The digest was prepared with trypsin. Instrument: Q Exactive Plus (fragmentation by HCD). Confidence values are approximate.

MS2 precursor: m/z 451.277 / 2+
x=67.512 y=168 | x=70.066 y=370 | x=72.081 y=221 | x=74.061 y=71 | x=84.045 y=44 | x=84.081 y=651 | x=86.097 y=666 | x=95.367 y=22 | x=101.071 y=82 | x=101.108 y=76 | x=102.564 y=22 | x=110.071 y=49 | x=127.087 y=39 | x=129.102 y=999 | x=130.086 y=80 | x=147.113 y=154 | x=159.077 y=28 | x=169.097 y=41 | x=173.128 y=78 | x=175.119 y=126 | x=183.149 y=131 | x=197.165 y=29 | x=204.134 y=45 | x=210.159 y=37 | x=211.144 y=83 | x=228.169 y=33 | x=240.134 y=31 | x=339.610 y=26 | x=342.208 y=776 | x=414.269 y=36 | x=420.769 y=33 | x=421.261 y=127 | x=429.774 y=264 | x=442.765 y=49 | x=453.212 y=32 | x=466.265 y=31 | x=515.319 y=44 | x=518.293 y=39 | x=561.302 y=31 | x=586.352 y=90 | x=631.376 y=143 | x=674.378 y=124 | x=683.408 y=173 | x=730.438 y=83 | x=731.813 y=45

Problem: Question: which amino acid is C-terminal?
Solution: K = lysine.

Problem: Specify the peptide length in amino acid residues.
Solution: It contains 8 residues.

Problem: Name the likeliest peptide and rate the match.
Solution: KVLNKDGK
Match confidence: 95%

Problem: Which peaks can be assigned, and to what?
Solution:
- 147.113: y1
- 204.134: y2
- 561.302: y5
- 674.378: y6
- 228.169: b2
- 129.102: y1-H2O
- 130.086: y1-NH3
- 210.159: b2-H2O
- 211.144: b2-NH3
- 101.108: a1
- 442.765: precursor-NH3++
- 72.081: imm(V)
- 84.081: imm(K-NH3)
- 86.097: imm(L/I)

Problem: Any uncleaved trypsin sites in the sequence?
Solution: Yes: after K1 and K5 (2 in all).

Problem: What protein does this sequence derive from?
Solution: Ribosomal oxygenase 2 (RIOX2, Q8IUF8), residues 111 to 118.

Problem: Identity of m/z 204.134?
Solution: The identity of the m/z 204.134 peak is y2: the last 2 residues (GK), charge 1+.